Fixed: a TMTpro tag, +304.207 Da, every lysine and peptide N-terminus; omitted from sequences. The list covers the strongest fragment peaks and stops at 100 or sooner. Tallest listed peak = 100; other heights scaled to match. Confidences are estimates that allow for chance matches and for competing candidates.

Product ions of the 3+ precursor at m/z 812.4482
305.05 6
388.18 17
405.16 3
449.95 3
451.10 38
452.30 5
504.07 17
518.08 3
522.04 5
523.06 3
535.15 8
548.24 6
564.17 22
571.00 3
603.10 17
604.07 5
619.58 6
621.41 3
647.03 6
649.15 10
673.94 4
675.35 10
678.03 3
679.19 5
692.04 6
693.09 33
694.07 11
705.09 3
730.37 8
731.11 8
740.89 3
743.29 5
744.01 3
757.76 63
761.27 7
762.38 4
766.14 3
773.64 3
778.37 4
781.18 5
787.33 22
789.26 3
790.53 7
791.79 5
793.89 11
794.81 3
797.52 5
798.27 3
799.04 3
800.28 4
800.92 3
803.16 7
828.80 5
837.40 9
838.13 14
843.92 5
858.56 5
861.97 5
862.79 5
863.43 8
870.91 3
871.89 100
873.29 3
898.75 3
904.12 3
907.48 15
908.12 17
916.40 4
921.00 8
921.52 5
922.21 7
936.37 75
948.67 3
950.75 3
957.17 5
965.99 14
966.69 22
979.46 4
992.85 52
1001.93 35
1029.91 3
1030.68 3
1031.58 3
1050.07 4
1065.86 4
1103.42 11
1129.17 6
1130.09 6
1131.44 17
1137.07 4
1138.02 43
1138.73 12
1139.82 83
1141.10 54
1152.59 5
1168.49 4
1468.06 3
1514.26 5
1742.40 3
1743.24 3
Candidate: TERPSIYSFELDEIK, probability 0.99
Molecular formula: C98[13C]14H177N21[15N]4O34; Calculated mass: 2434.3241 Da; Matched intensity: 35%; Bond coverage: 5 of 14; Observed mass: 2434.323 Da; Residues whose order the peaks leave open: T1-E2, R3-E10, L11-D12
Marked peaks:
m/z 451.10: y1
m/z 564.17: y2
m/z 921.52: y5
m/z 535.15: b2
m/z 757.76: b10++
m/z 871.89: b12++
m/z 936.37: b13++
m/z 992.85: b14++
m/z 675.35: y3-H2O
m/z 693.09: y3 or b9++

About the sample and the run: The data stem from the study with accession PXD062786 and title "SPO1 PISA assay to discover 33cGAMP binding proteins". organism=Bacillus phage SPO1. Infected lysate plus ligand (200 µM) heated 48–58 °C; soluble fraction reduced, alkylated, precipitated, trypsin/LysC digested, TMTpro 16-plex labelled, pooled, high-pH fractionated (6); Orbitrap Eclipse with FAIMS, 180-min nanoLC, SPS-MS3 quantification. Recorded for this sample: material: phage-infected cell lysate; extract: soluble protein after heat treatment (PISA); multiplexed conditions: buffer control, 3′3′-cGAMP 200 µM, 3′3′-cGG 200 µM; heat gradient 48–58 °C. Enzymatic digestion was performed using trypsin. Fragment spectra were generated by CID and measured on Orbitrap Eclipse. Fragments were measured at unit resolution, so match them within 0.5 m/z.